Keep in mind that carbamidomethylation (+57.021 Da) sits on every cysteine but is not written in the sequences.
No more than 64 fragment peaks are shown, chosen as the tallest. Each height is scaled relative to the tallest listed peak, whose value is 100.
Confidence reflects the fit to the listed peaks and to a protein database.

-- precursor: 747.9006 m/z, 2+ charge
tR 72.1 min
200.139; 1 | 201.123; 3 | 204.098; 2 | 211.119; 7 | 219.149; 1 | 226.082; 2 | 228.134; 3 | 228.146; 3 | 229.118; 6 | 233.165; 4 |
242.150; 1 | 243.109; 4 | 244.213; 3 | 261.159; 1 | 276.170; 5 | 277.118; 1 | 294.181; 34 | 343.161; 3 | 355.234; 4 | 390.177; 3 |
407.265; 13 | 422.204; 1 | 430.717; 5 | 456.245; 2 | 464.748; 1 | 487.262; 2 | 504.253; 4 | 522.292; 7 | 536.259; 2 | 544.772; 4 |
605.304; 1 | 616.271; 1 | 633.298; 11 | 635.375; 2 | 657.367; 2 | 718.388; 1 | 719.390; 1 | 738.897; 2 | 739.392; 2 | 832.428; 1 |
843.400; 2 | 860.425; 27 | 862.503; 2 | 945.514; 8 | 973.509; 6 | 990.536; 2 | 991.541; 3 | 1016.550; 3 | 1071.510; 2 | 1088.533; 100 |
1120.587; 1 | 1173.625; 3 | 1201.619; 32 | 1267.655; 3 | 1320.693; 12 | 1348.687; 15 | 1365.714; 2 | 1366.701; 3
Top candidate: ARFEEINIDLFK (low, 50%); alternatively ARFEELNIDLFK (low, 50%)
Precursor neutral mass: 1493.787 Da
Peak labels under the best match:
294.181: y2
407.265: y3
522.292: y4
635.375: y5
862.503: y7
991.541: y8
1120.587: y9
1267.655: y10
228.146: b2
504.253: b4
633.298: b5
860.425: b7
430.717: b7 2+
973.509: b8
487.262: b8 2+
1088.533: b9
544.772: b9 2+
1201.619: b10
1348.687: b11
276.170: y2-H2O
211.119: b2-NH3
616.271: b5-NH3
843.400: b7-NH3
422.204: b7-NH3 2+
1071.510: b9-NH3
536.259: b9-NH3 2+
605.304: a5
832.428: a7
945.514: a8
1173.625: a10
1320.693: a11
738.897: parent-H2O 2+
739.392: parent-NH3 2+
200.139: internal IN-CO
201.123: internal ID-CO
228.134: internal IN
229.118: internal ID
233.165: internal LF-CO
261.159: internal LF
277.118: internal FE
343.161: internal NID
456.245: internal INID

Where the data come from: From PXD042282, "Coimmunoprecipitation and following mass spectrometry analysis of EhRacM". The sample is from Entamoeba histolytica HM-1:IMSS. Conditions of this sample: strain: HM-1:IMSS; material: trophozoites; genotype: empty vector (pEhEx-HA mock); treatment: DSP crosslinking; medium: BIS medium; extract: anti-HA co-immunoprecipitation eluate. Enzyme: trypsin. The experiment used Orbitrap Fusion Lumos as its mass spectrometer.